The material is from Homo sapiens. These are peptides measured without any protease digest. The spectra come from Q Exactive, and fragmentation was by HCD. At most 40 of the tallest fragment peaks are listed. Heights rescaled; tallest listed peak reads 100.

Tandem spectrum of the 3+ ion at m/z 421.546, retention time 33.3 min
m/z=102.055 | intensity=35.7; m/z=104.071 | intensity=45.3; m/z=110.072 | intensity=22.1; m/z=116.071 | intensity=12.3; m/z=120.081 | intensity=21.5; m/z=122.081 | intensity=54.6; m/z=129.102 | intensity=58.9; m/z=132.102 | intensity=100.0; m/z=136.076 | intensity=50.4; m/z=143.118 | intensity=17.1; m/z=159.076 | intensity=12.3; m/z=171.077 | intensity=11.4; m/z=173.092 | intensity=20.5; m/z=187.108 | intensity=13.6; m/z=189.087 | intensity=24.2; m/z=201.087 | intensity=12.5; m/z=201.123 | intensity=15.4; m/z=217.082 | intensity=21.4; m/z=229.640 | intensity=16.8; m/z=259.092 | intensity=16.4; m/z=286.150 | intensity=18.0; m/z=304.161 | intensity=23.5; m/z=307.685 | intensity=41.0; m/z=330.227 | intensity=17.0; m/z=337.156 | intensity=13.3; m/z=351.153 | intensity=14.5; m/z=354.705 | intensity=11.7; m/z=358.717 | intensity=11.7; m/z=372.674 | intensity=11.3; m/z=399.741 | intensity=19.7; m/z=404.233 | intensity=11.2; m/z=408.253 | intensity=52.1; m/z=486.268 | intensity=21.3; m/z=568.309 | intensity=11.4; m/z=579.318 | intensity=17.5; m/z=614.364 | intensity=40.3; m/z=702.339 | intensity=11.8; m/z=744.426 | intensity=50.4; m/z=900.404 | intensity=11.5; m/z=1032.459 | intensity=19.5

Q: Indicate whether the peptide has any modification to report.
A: No modifications to list.

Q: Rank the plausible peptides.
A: RETVSEESNVL
Assignment confidence: firm

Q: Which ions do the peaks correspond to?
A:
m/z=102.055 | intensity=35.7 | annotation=imm(E); m/z=104.071 | intensity=45.3 | annotation=?; m/z=110.072 | intensity=22.1 | annotation=?; m/z=116.071 | intensity=12.3 | annotation=?; m/z=120.081 | intensity=21.5 | annotation=?; m/z=122.081 | intensity=54.6 | annotation=?; m/z=129.102 | intensity=58.9 | annotation=?; m/z=132.102 | intensity=100.0 | annotation=y1+; m/z=136.076 | intensity=50.4 | annotation=?; m/z=143.118 | intensity=17.1 | annotation=?; m/z=159.076 | intensity=12.3 | annotation=?; m/z=171.077 | intensity=11.4 | annotation=?; m/z=173.092 | intensity=20.5 | annotation=?; m/z=187.108 | intensity=13.6 | annotation=?; m/z=189.087 | intensity=24.2 | annotation=?; m/z=201.087 | intensity=12.5 | annotation=?; m/z=201.123 | intensity=15.4 | annotation=?; m/z=217.082 | intensity=21.4 | annotation=?; m/z=229.640 | intensity=16.8 | annotation=?; m/z=259.092 | intensity=16.4 | annotation=?; m/z=286.150 | intensity=18.0 | annotation=b2+; m/z=304.161 | intensity=23.5 | annotation=?; m/z=307.685 | intensity=41.0 | annotation=?; m/z=330.227 | intensity=17.0 | annotation=?; m/z=337.156 | intensity=13.3 | annotation=?; m/z=351.153 | intensity=14.5 | annotation=?; m/z=354.705 | intensity=11.7 | annotation=?; m/z=358.717 | intensity=11.7 | annotation=?; m/z=372.674 | intensity=11.3 | annotation=?; m/z=399.741 | intensity=19.7 | annotation=?; m/z=404.233 | intensity=11.2 | annotation=?; m/z=408.253 | intensity=52.1 | annotation=?; m/z=486.268 | intensity=21.3 | annotation=b4+; m/z=568.309 | intensity=11.4 | annotation=?; m/z=579.318 | intensity=17.5 | annotation=?; m/z=614.364 | intensity=40.3 | annotation=?; m/z=702.339 | intensity=11.8 | annotation=b6+; m/z=744.426 | intensity=50.4 | annotation=?; m/z=900.404 | intensity=11.5 | annotation=b8-H2O+; m/z=1032.459 | intensity=19.5 | annotation=b9+